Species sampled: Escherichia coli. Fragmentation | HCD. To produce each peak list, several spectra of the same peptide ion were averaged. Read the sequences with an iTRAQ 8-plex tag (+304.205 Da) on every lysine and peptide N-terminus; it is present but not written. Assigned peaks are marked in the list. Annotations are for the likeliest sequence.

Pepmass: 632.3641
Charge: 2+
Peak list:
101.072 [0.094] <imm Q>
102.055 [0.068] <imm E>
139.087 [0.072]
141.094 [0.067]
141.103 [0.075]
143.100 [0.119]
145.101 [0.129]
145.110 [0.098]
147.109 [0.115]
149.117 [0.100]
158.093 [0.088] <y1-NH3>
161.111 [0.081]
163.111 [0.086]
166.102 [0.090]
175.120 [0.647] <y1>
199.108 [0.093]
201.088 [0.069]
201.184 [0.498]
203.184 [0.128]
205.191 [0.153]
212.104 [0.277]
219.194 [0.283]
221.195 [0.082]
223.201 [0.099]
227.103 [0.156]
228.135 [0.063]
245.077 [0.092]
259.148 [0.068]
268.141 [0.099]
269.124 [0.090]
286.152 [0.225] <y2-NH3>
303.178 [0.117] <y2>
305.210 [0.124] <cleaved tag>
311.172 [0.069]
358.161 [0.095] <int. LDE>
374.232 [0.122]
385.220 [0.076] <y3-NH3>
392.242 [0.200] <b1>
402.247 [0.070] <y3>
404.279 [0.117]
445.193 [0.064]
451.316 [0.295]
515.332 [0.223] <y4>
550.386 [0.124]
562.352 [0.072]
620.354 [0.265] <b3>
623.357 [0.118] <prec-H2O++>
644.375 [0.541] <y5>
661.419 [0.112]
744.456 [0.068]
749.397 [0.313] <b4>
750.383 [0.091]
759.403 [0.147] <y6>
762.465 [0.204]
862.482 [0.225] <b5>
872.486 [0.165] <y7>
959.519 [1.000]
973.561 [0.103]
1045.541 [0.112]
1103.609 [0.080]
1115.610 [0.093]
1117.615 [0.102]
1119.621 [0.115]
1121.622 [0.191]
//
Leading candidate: SLDELVQR (99%)
Modifications: only the fixed ones | Chemical formula: C47[13C]7H94N15[15N]O18 | Calculated mass: 1262.7137 Da | Explained intensity: 37% | Backbone bonds with an ion: 7 of 7 | Species: Escherichia coli | Order taken from the database: none